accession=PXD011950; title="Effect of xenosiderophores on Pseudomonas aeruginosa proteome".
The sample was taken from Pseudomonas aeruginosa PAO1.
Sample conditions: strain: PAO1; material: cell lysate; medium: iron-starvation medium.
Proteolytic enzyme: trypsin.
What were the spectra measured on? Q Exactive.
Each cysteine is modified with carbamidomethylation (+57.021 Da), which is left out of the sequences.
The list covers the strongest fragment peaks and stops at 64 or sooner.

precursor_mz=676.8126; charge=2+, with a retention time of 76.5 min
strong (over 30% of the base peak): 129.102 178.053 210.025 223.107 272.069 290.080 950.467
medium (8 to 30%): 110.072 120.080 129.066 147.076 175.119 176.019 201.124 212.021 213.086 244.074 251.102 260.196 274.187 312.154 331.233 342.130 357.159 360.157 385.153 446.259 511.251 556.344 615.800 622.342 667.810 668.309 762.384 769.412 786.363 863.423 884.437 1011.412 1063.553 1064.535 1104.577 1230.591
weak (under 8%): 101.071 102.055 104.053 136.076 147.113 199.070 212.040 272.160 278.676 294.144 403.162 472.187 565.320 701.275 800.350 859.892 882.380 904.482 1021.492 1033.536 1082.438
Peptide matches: {"ECLSTGCVDAKL": "99%"}
Mods: only the fixed ones
Formula: C54H93N15O21S2
Monoisotopic mass: 1351.6112 Da
Share of listed intensity explained: 30%
Cleavages seen: 7 of 11
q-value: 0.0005
Protein's organism: Pseudomonas aeruginosa
Observed mass: 1351.611 Da
Stretches of unproven order: E1-C2, G6-V8, K11-L12
Ion assignments: a1 102.06 | y2 260.20 | b2-H2O 272.07 | b2 290.08 | y3 331.23 | b3-H2O 385.15 | b3 403.16 | y4 446.26 | b4-H2O 472.19 | parent-H2O^2+ 667.81 | parent-NH3^2+ 668.31 | y7 762.38 | y8 863.42 | y9 950.47 | y10 1063.55
Probable co-eluting peptide: EMAHDFGPHGVR [z=2] - y1 175.12 | y2 274.19 | y5 565.32 | y6 622.34 | y7 769.41 | y8 884.44 | y9 1021.49